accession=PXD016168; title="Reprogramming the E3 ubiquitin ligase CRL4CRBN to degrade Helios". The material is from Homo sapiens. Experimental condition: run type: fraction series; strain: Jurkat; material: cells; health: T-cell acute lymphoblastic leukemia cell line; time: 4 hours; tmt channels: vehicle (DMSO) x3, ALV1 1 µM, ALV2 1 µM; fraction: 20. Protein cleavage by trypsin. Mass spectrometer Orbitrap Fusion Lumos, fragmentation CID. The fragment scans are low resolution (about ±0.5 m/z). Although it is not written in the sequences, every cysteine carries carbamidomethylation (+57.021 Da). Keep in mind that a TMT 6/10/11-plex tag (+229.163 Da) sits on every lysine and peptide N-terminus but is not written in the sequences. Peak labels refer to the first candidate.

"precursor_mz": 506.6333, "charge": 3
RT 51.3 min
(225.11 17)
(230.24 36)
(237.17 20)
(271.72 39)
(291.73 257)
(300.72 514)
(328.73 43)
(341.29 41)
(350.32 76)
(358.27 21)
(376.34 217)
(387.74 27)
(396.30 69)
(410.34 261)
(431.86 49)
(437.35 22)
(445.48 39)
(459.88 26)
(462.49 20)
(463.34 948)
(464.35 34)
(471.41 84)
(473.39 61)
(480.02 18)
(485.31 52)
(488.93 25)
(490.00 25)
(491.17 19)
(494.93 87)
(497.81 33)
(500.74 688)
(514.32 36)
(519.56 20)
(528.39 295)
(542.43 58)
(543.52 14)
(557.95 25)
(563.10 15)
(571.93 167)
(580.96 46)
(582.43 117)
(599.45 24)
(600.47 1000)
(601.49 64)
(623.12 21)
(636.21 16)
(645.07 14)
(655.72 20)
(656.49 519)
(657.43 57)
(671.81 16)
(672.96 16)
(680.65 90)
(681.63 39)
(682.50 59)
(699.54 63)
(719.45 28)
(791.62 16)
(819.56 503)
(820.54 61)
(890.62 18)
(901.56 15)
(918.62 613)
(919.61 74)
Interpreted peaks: 376.34 = y1, 463.34 = y2, 600.47 = y3, 300.72 = y3 2+, 699.54 = y4, 431.86 = y5 2+, 488.93 = y6 2+, 580.96 = y8 2+, 358.27 = b1, 471.41 = b2, 542.43 = b3, 656.49 = b4, 819.56 = b5, 410.34 = b5 2+, 918.62 = b6, 459.88 = b6 2+, 528.39 = b7 2+, 445.48 = y2-H2O, 582.43 = y3-H2O, 682.50 = y4-NH3, 571.93 = b8 2+ or y8-H2O 2+, 500.74 = precursor-H2O 3+, 464.35 = y2 iso1, 543.52 = b3 iso1, 601.49 = y3 iso1, 657.43 = b4 iso1, 820.54 = b5 iso1, 919.61 = b6 iso1
Candidates, best first:
1. QLANYVHSK (0.99)
Modifications: only the fixed ones
Formula: C63[13C]8H114N16[15N]2O18
Calculated monoisotopic mass: 1516.8768 Da
Precursor error: +0.9 ppm
Explained intensity: 83%
Backbone bonds with an ion: 8 of 8
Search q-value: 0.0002
Species: Homo sapiens